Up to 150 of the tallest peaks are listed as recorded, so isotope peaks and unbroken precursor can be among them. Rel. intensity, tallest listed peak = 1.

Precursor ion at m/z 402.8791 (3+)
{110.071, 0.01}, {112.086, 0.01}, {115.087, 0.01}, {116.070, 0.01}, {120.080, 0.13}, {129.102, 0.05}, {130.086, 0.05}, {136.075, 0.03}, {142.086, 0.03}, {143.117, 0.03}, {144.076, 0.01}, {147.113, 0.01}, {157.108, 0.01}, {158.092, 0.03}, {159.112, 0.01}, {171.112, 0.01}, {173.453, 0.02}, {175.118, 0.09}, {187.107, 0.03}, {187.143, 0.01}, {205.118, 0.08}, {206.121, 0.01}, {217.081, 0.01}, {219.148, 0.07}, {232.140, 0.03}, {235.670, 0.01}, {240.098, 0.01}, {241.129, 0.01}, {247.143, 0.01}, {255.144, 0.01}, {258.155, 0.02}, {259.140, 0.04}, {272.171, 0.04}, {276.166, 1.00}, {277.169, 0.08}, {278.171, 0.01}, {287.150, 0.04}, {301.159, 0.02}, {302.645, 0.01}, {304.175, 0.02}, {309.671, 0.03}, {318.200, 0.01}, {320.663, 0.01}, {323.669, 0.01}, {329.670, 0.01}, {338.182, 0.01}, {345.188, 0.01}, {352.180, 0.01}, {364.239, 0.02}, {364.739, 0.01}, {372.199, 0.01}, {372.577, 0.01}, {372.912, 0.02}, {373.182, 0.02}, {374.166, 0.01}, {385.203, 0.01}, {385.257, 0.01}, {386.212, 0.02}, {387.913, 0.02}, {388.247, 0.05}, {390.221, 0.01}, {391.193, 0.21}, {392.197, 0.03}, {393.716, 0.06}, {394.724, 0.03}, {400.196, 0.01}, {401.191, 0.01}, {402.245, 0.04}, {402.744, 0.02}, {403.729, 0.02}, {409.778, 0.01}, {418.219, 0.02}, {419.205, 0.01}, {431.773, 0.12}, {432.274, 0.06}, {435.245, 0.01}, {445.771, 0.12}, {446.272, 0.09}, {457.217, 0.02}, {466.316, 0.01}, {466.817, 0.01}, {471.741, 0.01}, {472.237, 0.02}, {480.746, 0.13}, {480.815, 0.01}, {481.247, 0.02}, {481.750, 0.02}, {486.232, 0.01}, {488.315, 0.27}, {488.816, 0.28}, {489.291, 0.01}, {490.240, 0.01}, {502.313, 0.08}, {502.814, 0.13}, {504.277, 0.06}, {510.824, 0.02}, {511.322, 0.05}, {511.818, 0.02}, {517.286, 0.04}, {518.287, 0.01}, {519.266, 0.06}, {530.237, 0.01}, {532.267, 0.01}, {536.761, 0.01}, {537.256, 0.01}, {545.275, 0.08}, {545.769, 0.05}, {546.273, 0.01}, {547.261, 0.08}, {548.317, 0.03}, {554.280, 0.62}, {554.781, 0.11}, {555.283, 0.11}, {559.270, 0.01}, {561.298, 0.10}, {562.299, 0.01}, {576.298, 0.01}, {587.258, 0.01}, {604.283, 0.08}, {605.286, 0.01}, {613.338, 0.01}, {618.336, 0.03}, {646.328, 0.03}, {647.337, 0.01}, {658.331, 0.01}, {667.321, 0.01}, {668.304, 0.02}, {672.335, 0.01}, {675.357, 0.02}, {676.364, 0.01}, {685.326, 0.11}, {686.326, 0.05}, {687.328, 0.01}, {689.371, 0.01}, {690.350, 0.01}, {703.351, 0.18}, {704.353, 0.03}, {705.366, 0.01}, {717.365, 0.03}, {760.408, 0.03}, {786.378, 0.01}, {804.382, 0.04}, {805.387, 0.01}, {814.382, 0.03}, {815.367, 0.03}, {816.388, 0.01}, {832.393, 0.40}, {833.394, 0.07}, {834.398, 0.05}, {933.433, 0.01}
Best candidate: VFRNEGLDTR
P(correct): 0.99
Chemical formula: C51H83N17O17
Precursor error: +0.2 ppm
Explained intensity: 52%
Cleavages seen: 9 of 9
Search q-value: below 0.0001
Measured neutral mass: 1205.615 Da
Interpreted peaks:
* 112.086 = imm. R-NH3
* 120.080 = imm. F
* 143.117 = internal GL-CO
* 157.108 = y1-H2O
* 158.092 = y1-NH3
* 171.112 = internal GL
* 175.118 = y1
* 217.081 = internal DT
* 219.148 = a2
* 247.143 = b2
* 258.155 = y2-H2O
* 259.140 = y2-NH3
* 276.166 = y2
* 277.169 = y2 M+1
* 278.171 = y2 M+2
* 304.175 = internal FR
* 323.669 = b5(2+)
* 352.180 = b6(2+)
* 373.182 = y3-H2O
* 374.166 = y3-NH3
* 391.193 = y3
* 392.197 = y3 M+1
* 400.196 = internal RNE
* 418.219 = internal FRN
* 457.217 = internal RNEG
* 471.741 = y8-H2O(2+)
* 472.237 = y8-NH3(2+)
* 480.746 = y8(2+)
* 481.247 = y8(2+) M+1
* 481.750 = y8(2+) M+2
* 489.291 = a4
* 504.277 = y4
* 517.286 = b4
* 518.287 = b4 M+1
* 545.275 = y9-H2O(2+)
* 545.769 = y9-NH3(2+)
* 546.273 = y9-NH3(2+) M+1
* 547.261 = internal FRNE
* 554.280 = y9(2+)
* 554.781 = y9(2+) M+1
* 555.283 = y9(2+) M+2
* 561.298 = y5
* 562.299 = y5 M+1
* 618.336 = a5
* 646.328 = b5
* 647.337 = b5 M+1
* 672.335 = y6-H2O
* 675.357 = a6
* 676.364 = a6 M+1
* 703.351 = b6
* 704.353 = b6 M+1
* 786.378 = y7-H2O
* 804.382 = y7
* 805.387 = y7 M+1

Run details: Proteins were proteolysed with trypsin. The instrument in this experiment was Orbitrap Fusion.